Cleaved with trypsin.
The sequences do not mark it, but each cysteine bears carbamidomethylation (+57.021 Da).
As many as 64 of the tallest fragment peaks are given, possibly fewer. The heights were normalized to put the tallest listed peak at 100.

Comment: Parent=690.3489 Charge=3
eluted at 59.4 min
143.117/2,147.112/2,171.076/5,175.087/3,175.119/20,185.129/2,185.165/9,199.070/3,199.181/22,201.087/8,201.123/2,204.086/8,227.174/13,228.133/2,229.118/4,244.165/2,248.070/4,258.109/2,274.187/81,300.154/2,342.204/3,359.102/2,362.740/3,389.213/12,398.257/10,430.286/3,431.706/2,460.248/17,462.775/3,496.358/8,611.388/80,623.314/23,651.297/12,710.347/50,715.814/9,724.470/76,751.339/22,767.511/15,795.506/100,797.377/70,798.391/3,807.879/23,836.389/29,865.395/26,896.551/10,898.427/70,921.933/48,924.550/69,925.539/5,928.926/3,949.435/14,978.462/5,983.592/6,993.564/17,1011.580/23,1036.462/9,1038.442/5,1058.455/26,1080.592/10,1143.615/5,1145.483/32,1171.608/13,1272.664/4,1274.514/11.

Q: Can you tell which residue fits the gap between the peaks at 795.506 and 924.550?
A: The spacing comes out at 129.044. That corresponds to glutamate (E), residue mass 129.043.

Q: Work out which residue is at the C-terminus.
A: Residue: arginine (R).

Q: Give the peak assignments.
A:
| m/z | ion |
|---|---|
| 175.119 | y1 |
| 274.187 | y2 |
| 389.213 | y3 |
| 460.248 | y4 |
| 623.314 | y5 |
| 710.347 | y6 |
| 797.377 | y7 |
| 898.427 | y8 |
| 1058.455 | y9 |
| 1145.483 | y10 |
| 1274.514 | y11 |
| 496.358 | b4 |
| 611.388 | b5 |
| 724.470 | b6 |
| 362.740 | b6^2+ |
| 795.506 | b7 |
| 398.257 | b7^2+ |
| 924.550 | b8 |
| 462.775 | b8^2+ |
| 1011.580 | b9 |
| 1171.608 | b10 |
| 1272.664 | b11 |
| 993.564 | b9-H2O |
| 767.511 | a7 |
| 896.551 | a8 |
| 983.592 | a9 |
| 1143.615 | a10 |
| 185.129 | internal-LA |
| 199.181 | internal-LL-CO |
| 201.087 | internal-AE |
| 201.123 | internal-LD-CO |
| 227.174 | internal-LL |
| 229.118 | internal-LD |
| 248.070 | internal-SC |
| 300.154 | internal-DLA |
| 342.204 | internal-LLD |

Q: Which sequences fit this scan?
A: RLLLDLAESCTSSYADVR
Chance of being right: 99%

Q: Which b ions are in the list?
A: b4, b5, b6, b7, b8, b9, b10 and b11.

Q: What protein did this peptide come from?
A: Uncharacterized protein (SMACR_03336, A0A8S8ZG01), residues 1084 to 1101.

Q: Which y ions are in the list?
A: y1, y2, y3, y4, y5, y6, y7, y8, y9, y10 and y11.